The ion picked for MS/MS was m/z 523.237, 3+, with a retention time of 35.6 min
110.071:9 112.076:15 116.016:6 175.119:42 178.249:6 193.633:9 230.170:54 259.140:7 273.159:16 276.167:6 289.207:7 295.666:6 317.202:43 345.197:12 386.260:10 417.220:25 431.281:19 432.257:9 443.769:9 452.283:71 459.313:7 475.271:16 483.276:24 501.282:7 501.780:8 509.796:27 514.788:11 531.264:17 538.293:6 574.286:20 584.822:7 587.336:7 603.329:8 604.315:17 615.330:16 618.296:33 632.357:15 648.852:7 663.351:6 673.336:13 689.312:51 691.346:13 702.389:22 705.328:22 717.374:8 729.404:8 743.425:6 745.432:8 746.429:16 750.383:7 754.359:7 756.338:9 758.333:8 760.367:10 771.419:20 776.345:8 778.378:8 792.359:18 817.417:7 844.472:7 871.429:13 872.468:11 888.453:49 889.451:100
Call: (tmt)-SPC(cam)DSSSSNGANR (confident, 99%)
PTMs: a TMT 6/10/11-plex tag on the N-terminus and carbamidomethylation on C3
Formula: C56[13C]4H99N20[15N]O26S
Bond coverage: 9 of 12
Protein match: Ceramide synthase 5 (CERS5, Q8N5B7)
Location: 367-379
Taxon: Homo sapiens
Measured neutral mass: 1566.689 Da
Stretches of unproven order: P2-C3, G10-N12
Peak identities:
- 175.119: y1
- 417.220: y4
- 531.264: y5
- 618.296: y6
- 705.328: y7
- 792.359: y8
- 317.202: b1
- 574.286: b3
- 689.312: b4
- 776.345: b5
- 758.333: b5-H2O
- 289.207: a1
- 386.260: a2
- 230.170: cleaved tag

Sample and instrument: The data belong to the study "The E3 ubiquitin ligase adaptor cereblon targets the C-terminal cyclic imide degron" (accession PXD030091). Organisms in this study: Homo sapiens and Bos taurus. Conditions of this sample: strain: HEK293T; material: cells. Digestion was done with trypsin. Fragmentation: HCD; instrument: Orbitrap Fusion Lumos.